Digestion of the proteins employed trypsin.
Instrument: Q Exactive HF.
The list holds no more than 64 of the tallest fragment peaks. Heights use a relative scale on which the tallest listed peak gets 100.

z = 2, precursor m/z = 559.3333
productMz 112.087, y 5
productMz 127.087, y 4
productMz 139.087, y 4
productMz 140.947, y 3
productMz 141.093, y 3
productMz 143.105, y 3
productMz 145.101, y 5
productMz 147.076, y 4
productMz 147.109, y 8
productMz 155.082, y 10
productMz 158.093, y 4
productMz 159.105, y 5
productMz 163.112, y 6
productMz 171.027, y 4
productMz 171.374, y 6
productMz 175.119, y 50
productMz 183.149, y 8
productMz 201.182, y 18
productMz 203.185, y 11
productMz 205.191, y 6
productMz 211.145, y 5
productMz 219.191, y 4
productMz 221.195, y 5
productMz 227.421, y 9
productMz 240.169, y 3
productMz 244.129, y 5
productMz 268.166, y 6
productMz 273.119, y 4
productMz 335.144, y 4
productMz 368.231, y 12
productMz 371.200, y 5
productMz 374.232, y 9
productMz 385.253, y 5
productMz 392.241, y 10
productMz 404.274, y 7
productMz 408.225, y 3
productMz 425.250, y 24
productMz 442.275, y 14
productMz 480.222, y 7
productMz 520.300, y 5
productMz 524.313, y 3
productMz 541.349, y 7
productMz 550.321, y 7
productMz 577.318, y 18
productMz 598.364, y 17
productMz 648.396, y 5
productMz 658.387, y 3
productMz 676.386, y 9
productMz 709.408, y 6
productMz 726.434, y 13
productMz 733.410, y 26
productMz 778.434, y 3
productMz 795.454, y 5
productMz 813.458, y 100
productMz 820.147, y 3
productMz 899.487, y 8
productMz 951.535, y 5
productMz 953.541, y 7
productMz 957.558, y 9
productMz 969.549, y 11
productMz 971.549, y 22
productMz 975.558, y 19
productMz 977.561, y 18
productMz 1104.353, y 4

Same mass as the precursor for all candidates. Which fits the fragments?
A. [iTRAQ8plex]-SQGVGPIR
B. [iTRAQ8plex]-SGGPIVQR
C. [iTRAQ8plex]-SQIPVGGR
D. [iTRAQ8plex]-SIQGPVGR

A, peptide [iTRAQ8plex]-SQGVGPIR.

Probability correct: 99%
What each peak is:
m/z 175.119: y1
m/z 385.253: y3
m/z 442.275: y4
m/z 541.349: y5
m/z 598.364: y6
m/z 726.434: y7
m/z 392.241: b1
m/z 520.300: b2
m/z 577.318: b3
m/z 676.386: b4
m/z 733.410: b5
m/z 158.093: y1-17
m/z 368.231: y3-17
m/z 425.250: y4-17
m/z 524.313: y5-17
m/z 709.408: y7-17
m/z 658.387: b4-18
m/z 648.396: a4
m/z 550.321: precursor-18^2
m/z 268.166: int GPI
m/z 112.087: imm(R-17)